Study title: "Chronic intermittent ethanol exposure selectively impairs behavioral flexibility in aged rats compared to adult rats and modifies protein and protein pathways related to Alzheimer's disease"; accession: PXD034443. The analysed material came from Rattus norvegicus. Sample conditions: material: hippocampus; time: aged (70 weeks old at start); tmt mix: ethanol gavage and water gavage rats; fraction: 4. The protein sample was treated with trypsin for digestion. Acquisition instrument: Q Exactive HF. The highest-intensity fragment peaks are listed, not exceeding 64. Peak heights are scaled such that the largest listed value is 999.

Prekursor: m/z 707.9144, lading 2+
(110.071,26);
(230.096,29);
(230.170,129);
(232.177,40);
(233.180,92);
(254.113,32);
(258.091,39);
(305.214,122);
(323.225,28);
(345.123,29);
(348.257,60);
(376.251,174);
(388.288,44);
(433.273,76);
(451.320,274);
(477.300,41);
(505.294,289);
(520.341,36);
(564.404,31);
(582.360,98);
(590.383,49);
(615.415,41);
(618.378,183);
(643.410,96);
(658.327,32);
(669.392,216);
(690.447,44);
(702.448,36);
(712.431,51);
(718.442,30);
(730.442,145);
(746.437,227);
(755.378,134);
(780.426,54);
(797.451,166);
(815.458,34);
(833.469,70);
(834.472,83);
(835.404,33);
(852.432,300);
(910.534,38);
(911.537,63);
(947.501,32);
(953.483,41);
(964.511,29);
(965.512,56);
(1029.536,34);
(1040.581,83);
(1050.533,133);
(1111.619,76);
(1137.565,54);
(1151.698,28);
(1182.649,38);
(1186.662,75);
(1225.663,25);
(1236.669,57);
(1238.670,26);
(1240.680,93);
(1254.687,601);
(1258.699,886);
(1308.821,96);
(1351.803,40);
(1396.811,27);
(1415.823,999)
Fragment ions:
y1 451.320
y2 582.360
y3 669.392
y4 797.451
y5 910.534
b1 376.251
b2 505.294
b3 618.378
b4 746.437
b5 833.469
b6 964.511
y4-NH3 780.426
b5-H2O 815.458
a1 348.257
a2 477.300
a3 590.383
a4 718.442
tag ion 305.214
Call: [TMTpro]-AEIQSMK[TMTpro]
How sure: confident
Alternatives: none close
Elemental formula: C49[13C]14H109N11[15N]4O18S
Calculated monoisotopic mass: 1413.8147 Da
Error: -0.3 ppm
Explained intensity: 29%
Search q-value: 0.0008